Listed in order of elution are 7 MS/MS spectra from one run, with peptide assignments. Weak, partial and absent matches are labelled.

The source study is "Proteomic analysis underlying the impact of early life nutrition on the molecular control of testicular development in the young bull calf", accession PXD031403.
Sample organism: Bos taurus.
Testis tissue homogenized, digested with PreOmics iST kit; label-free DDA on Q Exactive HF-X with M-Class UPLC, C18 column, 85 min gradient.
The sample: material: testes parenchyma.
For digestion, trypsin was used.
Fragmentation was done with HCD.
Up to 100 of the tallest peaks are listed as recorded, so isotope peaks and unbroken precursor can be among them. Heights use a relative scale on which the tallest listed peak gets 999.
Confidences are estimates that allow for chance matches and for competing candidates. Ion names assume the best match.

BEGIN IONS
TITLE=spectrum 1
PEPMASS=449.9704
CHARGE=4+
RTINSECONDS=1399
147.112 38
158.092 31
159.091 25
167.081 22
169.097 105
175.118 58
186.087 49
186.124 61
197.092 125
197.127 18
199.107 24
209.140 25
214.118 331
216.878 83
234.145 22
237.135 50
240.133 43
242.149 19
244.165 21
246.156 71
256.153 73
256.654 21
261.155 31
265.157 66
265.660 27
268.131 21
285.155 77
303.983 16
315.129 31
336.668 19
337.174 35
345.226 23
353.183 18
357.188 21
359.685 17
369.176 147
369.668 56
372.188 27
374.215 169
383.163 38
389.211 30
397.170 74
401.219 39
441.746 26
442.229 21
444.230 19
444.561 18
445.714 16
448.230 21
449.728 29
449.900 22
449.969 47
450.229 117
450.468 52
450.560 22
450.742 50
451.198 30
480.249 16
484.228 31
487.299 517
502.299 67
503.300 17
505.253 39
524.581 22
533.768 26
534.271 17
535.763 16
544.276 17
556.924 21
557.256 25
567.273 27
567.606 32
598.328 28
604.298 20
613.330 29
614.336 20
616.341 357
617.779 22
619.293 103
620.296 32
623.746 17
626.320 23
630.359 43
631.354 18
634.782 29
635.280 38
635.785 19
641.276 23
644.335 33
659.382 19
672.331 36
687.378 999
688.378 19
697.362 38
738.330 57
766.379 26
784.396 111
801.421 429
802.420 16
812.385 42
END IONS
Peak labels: y(1) +K at 147.112, y(2) +P at 244.165, y(4)²⁺ +ER at 265.157, y(5) +D at 644.335, y(13)³⁺ at 567.273, b(5) at 626.320, b(8)²⁺ +PED at 484.228, b(10)²⁺ +WD at 634.782, y(4)-H2O²⁺ at 256.153, b(6)-H2O²⁺ at 353.183, a(2) at 199.107, a(5) at 598.328, p-NH3⁴⁺ at 445.714, p⁴⁺ at 449.969, imm. W at 159.091, y(4)-H2O²⁺ isotope at 256.654, y(4)²⁺ isotope at 265.660, y(13)³⁺ isotope at 567.606, b(10)²⁺ isotope at 635.280, b(10)²⁺ 2nd isotope at 635.785
Candidate: PEDRKPEDWDERPK 90%
Elemental formula: C77H117N23O27 | Precursor error: +2.0 ppm | Matched intensity: 10% | Protein's organism: Bos taurus

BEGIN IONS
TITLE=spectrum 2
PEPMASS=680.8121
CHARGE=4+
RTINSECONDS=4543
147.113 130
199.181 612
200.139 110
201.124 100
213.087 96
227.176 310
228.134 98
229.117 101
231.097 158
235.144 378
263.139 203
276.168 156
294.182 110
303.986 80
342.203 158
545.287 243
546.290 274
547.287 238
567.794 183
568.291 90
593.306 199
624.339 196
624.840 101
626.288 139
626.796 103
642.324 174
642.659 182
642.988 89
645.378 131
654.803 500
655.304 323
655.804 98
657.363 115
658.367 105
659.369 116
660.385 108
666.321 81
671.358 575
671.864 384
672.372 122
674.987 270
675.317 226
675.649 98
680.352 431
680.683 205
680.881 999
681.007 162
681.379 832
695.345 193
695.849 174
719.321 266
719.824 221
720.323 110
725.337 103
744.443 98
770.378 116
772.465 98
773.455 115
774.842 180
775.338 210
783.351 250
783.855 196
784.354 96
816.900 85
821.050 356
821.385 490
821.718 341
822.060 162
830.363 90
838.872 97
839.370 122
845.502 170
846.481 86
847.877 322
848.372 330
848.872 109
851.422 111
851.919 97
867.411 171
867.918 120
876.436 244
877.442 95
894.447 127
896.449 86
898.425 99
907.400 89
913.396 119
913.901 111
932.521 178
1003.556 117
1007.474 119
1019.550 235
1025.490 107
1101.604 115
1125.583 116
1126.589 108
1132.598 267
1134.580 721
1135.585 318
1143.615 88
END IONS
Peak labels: y(2) +TR at 276.168, y(9)²⁺ at 626.288, y(10)²⁺ +G at 654.803, y(11)²⁺ +E at 719.321, y(14)²⁺ +MEQ at 913.396, y(19)³⁺ at 821.050, b(7) at 894.447, b(8) +M at 1025.490, b(13)²⁺ at 783.351, b(14)²⁺ +E at 847.877, b(5)-H2O at 593.306, b(7)-H2O at 876.436, b(8)-H2O at 1007.474, b(13)-NH3²⁺ at 774.842, b(14)-H2O²⁺ at 838.872, b(14)-NH3²⁺ at 839.370, a(2) at 231.097, y(10)²⁺ isotope at 655.304, y(10)²⁺ 2nd isotope at 655.804, y(11)²⁺ isotope at 719.824, y(11)²⁺ 2nd isotope at 720.323, b(13)-NH3²⁺ isotope at 775.338, b(13)²⁺ isotope at 783.855, b(13)²⁺ 2nd isotope at 784.354, y(19)³⁺ isotope at 821.385, y(19)³⁺ 2nd isotope at 821.718, y(19)³⁺ 3rd isotope at 822.060, b(14)²⁺ isotope at 848.372, b(14)²⁺ 2nd isotope at 848.872, b(7)-H2O isotope at 877.442, y(14)²⁺ isotope at 913.901
Candidate: EEPRVPWMEQEGPEYWDRETR picked at isotope +1 99%
Elemental formula: C119H171N33O39S | Matched intensity: 32%

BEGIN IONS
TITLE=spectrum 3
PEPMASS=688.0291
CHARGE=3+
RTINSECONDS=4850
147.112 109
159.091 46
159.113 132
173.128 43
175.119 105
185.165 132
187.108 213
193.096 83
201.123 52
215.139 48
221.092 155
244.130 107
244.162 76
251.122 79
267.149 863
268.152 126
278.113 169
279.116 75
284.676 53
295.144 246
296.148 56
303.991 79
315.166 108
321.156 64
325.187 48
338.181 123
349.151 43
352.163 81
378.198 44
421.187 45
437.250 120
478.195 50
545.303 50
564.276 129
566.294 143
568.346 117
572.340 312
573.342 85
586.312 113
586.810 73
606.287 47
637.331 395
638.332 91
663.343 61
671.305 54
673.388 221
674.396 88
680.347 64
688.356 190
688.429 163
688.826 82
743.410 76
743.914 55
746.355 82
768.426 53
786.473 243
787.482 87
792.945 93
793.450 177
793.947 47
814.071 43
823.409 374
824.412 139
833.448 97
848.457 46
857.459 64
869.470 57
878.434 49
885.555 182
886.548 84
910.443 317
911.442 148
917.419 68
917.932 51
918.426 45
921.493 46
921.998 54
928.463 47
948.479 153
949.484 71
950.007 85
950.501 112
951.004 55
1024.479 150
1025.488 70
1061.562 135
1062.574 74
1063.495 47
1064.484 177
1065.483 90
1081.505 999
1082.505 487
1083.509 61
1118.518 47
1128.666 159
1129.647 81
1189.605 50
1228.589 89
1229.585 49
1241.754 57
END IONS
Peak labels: y(1) +K at 147.112, y(5) at 572.340, y(6) +T at 673.388, y(7) +L at 786.473, y(10) +GK[+58.0055]V at 1128.666, y(11) +L at 1241.754, y(13)²⁺ +DE at 743.410, y(14)²⁺ +V at 792.945, y(15)²⁺ +E at 857.459, y(17)²⁺ +GA at 921.493, y(18)²⁺ +G at 950.007, b(2) +YG at 221.092, b(3) +G at 278.113, b(4) +A at 349.151, b(5) +E at 478.195, y(15)-H2O²⁺ at 848.457, a(2) at 193.096, a(4) at 321.156, b(3) isotope at 279.116, y(5) isotope at 573.342, y(6) isotope at 674.396, y(13)²⁺ isotope at 743.914, y(7) isotope at 787.482, y(17)²⁺ isotope at 921.998, y(18)²⁺ isotope at 950.501, y(18)²⁺ 2nd isotope at 951.004
Candidate: YGGAEVDELGK[+58.0055]VLTPTQVK 75%; else something else 25%

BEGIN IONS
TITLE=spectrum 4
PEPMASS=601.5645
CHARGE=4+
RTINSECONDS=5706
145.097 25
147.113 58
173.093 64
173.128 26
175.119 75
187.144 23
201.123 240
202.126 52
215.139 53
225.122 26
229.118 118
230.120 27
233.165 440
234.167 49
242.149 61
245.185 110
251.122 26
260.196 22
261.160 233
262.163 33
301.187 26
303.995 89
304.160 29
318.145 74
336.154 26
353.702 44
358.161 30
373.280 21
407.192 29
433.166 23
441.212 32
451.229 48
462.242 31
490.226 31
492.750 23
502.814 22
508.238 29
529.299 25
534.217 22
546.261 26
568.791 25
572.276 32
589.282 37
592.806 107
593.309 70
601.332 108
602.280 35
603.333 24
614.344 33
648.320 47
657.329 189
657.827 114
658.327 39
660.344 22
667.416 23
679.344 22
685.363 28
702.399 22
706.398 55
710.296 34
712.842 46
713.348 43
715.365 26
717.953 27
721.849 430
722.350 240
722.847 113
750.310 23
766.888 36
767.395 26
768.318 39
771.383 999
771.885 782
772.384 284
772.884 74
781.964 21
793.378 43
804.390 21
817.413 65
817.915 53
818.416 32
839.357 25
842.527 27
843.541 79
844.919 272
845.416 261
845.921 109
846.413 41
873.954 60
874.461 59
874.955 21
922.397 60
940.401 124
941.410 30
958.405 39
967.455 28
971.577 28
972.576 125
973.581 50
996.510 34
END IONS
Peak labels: y(1) +R at 175.119, y(2) +E at 304.160, y(3) +H at 441.212, y(8) at 996.510, y(11)²⁺ +SHV at 660.344, y(13)²⁺ +NV at 766.888, y(14)²⁺ +T at 817.413, y(15)²⁺ +L at 873.954, b(2) +LQ at 242.149, b(2)-NH3 at 225.122, b(9)-NH3 at 967.455, y(13)²⁺ isotope at 767.395, y(14)²⁺ isotope at 817.915, y(14)²⁺ 2nd isotope at 818.416, y(15)²⁺ isotope at 874.461, y(15)²⁺ 2nd isotope at 874.955
Candidate: LQEDGLLTNVSHVIVDEVHER picked at isotope +1 90%
Elemental formula: C103H168N30O36 | Matched intensity: 8% | Protein's organism: Bos taurus

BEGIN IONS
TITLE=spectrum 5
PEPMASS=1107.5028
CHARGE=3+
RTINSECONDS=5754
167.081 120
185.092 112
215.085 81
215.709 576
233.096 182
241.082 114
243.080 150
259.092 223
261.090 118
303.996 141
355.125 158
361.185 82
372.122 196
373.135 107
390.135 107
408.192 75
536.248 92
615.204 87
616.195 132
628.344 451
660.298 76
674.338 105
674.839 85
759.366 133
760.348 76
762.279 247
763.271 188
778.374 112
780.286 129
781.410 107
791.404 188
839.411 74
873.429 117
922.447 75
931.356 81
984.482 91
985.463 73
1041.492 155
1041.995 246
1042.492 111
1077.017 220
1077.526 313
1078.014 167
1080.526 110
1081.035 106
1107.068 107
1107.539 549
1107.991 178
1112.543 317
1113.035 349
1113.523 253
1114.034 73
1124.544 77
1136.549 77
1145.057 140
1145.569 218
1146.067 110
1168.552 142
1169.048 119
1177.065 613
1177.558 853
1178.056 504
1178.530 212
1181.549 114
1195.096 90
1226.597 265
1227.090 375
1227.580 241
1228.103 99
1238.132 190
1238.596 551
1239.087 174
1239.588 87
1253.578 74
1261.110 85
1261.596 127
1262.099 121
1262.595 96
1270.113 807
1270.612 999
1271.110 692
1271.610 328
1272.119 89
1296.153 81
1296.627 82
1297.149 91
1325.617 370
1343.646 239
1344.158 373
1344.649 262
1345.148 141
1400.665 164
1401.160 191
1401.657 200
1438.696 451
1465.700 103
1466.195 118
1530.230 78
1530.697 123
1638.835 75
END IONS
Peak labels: y(3) +NM[+15.9949]K at 408.192, y(4) +Q at 536.248, y(6) +EI at 778.374, y(11)²⁺ at 674.338, y(13)²⁺ +TI at 781.410, y(16)²⁺ +YQD at 984.482, y(17)²⁺ +N at 1041.492, y(18)²⁺ +A at 1077.017, y(19)²⁺ +A at 1112.543, y(20)²⁺ +E at 1177.065, y(21)²⁺ +V at 1226.597, y(22)²⁺ +S at 1270.113, y(23)²⁺ +F at 1343.646, y(24)²⁺ +N at 1400.665, b(2) +EM at 261.090, b(3) +E at 390.135, b(6) +ENF at 780.286, y(20)-CH4SO²⁺ at 1145.057, y(20)-NH3²⁺ at 1168.552, y(22)-H2O²⁺ at 1261.110, y(22)-NH3²⁺ at 1261.596, b(2)-H2O at 243.080, b(3)-H2O at 372.122, b(5)-H2O at 615.204, b(5)-NH3 at 616.195, b(6)-H2O at 762.279, b(6)-NH3 at 763.271, a(2) at 233.096, internal EE-H2O at 241.082, internal EE at 259.092, internal EEN-H2O at 355.125, internal EEN at 373.135, y(11)²⁺ isotope at 674.839, y(17)²⁺ isotope at 1041.995, y(17)²⁺ 2nd isotope at 1042.492, y(18)²⁺ isotope at 1077.526, y(20)-CH4SO²⁺ isotope at 1145.569, y(20)-CH4SO²⁺ 2nd isotope at 1146.067, y(20)-NH3²⁺ isotope at 1169.048, y(20)²⁺ isotope at 1177.558, y(20)²⁺ 2nd isotope at 1178.056, y(21)²⁺ isotope at 1227.090, y(22)-NH3²⁺ isotope at 1262.099, y(22)-NH3²⁺ 2nd isotope at 1262.595, y(22)²⁺ isotope at 1270.612, y(22)²⁺ 2nd isotope at 1271.110, y(22)²⁺ 3rd isotope at 1271.610, y(23)²⁺ isotope at 1344.158, y(23)²⁺ 2nd isotope at 1344.649, y(23)²⁺ 3rd isotope at 1345.148, y(24)²⁺ isotope at 1401.160, y(24)²⁺ 2nd isotope at 1401.657
Candidate: EMEENFSVEAANYQDTIGRLQDEIQNM[+15.9949]K picked at isotope +2 99%
Elemental formula: C138H216N38O53S2 | Matched intensity: 61% | Protein's organism: Bos taurus

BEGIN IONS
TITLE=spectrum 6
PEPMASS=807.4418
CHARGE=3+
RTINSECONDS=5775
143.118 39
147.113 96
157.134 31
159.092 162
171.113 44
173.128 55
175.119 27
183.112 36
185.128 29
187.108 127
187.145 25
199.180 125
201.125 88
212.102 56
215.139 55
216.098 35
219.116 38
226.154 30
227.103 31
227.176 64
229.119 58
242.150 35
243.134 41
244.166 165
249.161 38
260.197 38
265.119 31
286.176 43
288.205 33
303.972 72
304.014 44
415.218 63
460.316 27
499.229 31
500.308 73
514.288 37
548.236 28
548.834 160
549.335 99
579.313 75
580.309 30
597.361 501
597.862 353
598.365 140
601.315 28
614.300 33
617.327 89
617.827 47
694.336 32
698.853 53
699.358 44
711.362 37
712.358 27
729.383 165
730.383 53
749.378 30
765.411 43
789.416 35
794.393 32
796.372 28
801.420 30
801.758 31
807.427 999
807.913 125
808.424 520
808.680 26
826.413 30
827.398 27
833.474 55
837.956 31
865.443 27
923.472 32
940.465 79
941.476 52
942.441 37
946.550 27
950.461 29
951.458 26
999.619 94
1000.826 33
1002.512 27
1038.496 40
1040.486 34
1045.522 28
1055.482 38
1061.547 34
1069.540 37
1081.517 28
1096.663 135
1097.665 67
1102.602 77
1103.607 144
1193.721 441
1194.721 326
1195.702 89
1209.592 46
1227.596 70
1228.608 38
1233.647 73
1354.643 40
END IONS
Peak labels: y(1) +K at 147.113, y(4) +VLT at 460.316, y(9) at 999.619, y(9)²⁺ at 500.308, y(10) +P at 1096.663, y(10)²⁺ at 548.834, y(11) +P at 1193.721, y(11)²⁺ at 597.361, b(2) +VK[+58.0055] at 286.176, b(3) +E at 415.218, b(4) +V at 514.288, b(5) +S at 601.315, b(6) +Q at 729.383, b(8) +PN at 940.465, b(10) +WT at 1227.596, b(10)²⁺ at 614.300, b(12)²⁺ +PP at 711.362, y(15)-NH3²⁺ at 837.956, b(10)-H2O at 1209.592, b(15)-NH3²⁺ at 865.443, internal VT-CO at 173.128, internal VT-H2O at 183.112, internal VS at 187.108, internal TL-CO at 187.145, internal VT at 201.125, internal PN at 212.102, internal TL at 215.139, internal SQ at 216.098, internal PE at 227.103, internal EV at 229.119, internal PNWT at 499.229, imm. W at 159.092, y(10)²⁺ isotope at 549.335, y(11)²⁺ isotope at 597.862, y(11)²⁺ 2nd isotope at 598.365, b(6) isotope at 730.383, b(8) isotope at 941.476, y(10) isotope at 1097.665, y(11) isotope at 1194.721, b(10) isotope at 1228.608
Candidate: VK[+58.0055]EVSQPNWTPPPEVTLVLTK 70%; else something else 30%

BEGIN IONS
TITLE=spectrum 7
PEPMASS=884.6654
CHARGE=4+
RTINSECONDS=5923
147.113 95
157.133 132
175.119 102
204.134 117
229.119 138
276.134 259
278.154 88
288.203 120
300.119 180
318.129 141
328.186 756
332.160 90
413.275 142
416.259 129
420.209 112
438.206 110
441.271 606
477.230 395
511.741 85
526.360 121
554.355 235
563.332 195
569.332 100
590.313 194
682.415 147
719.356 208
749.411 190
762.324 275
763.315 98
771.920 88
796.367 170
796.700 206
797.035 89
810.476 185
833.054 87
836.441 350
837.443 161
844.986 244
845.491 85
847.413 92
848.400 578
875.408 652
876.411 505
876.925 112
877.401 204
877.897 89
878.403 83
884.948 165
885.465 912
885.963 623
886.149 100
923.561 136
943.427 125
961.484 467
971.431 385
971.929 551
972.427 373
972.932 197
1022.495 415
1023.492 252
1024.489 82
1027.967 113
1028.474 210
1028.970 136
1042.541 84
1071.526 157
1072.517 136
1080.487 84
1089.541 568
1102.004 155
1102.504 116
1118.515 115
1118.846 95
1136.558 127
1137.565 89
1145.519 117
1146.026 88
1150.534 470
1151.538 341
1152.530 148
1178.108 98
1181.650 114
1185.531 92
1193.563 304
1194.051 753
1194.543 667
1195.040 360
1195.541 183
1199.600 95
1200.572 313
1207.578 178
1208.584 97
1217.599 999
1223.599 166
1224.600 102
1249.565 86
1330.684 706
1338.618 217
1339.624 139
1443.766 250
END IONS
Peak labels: no assignments
Candidate: not identified